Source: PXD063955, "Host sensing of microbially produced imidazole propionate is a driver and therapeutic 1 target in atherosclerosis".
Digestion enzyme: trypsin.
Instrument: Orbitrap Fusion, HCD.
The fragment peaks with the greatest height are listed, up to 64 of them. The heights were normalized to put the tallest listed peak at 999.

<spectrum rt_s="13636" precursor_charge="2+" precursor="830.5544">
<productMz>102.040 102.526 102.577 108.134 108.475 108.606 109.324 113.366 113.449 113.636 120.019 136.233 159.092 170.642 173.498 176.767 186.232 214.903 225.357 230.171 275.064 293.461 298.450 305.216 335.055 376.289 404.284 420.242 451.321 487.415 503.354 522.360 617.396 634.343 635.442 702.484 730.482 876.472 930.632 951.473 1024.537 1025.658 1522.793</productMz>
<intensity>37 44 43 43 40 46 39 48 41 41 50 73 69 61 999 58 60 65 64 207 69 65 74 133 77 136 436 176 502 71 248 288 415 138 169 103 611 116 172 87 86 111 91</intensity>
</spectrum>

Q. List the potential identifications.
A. [+304.2071]-VVNIVPVIAK[+304.2071]
Estimated probability: 0.99

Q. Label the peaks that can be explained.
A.
m/z 730.482: b4
m/z 451.321: y1
m/z 404.284: b1
m/z 617.396: b3
m/z 522.360: y2
m/z 503.354: b2
m/z 930.632: y6
m/z 635.442: y3
m/z 376.289: a1
m/z 305.216: whole tag
m/z 702.484: a4

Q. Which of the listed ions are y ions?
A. y1, y2, y3 and y6.

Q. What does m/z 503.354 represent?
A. The ion observed at m/z 503.354 is b2. It represents the first 2 residues (VV), charge 1+.

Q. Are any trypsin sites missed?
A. Zero missed sites.